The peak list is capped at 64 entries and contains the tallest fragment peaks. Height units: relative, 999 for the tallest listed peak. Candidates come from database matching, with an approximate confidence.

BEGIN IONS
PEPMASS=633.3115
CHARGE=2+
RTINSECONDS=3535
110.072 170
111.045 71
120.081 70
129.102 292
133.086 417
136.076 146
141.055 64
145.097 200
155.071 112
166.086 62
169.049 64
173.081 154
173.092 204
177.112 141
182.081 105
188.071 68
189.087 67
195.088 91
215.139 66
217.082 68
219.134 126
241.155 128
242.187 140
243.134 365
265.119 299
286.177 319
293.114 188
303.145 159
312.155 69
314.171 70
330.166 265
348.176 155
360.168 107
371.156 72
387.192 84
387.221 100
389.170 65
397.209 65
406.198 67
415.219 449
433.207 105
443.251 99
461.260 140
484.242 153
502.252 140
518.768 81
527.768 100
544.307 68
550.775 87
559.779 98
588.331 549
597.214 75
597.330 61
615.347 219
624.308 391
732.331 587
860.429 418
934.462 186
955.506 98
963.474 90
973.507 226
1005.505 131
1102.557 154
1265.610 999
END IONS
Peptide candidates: {"EYLKVGSEGHF": "99%"}
Share of listed intensity explained: 40%
From protein: Lipocalin-15 (LCN15, Q6UWW0)
Species: Homo sapiens
Labelled peaks: 166.086 (y1) | 303.145 (y2) | 360.168 (y3) | 732.331 (y7) | 860.429 (y8) | 973.507 (y9) | 293.114 (b2) | 406.198 (b3) | 963.474 (b9) | 550.775 (b10++) | 955.506 (y9-H2O) | 559.779 (y10-H2O++) | 615.347 (b5-H2O) | 265.119 (a2) | 624.308 (precursor-H2O++) | 1265.610 (precursor) | 110.072 (imm. H) | 120.081 (imm. F) | 136.076 (imm. Y)

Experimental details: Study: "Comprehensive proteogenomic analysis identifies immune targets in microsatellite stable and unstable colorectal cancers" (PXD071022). Species sampled: Homo sapiens. Experimental condition: material: primary tumor tissue (sigmoid colon); clinical group: colon adenocarcinoma; extract: HLA class I peptides (W6/32 immunoprecipitation). Data were acquired on peptides that had not been treated with a protease. Mass spectrometer: Orbitrap Ascend.